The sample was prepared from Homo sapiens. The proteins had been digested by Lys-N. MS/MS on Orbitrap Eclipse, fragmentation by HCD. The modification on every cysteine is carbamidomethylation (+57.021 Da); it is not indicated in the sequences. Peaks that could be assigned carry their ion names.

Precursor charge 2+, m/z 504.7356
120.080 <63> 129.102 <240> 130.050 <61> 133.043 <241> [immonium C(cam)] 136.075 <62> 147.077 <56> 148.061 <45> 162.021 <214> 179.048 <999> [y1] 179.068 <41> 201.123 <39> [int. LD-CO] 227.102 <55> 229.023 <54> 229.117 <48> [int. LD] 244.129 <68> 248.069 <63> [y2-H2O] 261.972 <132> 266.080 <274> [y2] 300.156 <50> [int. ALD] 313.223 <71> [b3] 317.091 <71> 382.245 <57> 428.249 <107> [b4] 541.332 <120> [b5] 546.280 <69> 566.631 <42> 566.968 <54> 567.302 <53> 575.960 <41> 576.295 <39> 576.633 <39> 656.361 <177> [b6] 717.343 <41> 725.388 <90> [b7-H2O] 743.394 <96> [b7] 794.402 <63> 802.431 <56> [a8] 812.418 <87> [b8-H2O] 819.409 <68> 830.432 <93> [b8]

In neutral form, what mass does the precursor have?
1007.457 Da, obtained as 2 × (m/z − 1.00728).

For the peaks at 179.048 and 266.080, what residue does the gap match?
The gap is 87.032, which matches serine (S), residue mass 87.032.

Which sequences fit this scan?
KALDLDSSC
ID confidence: high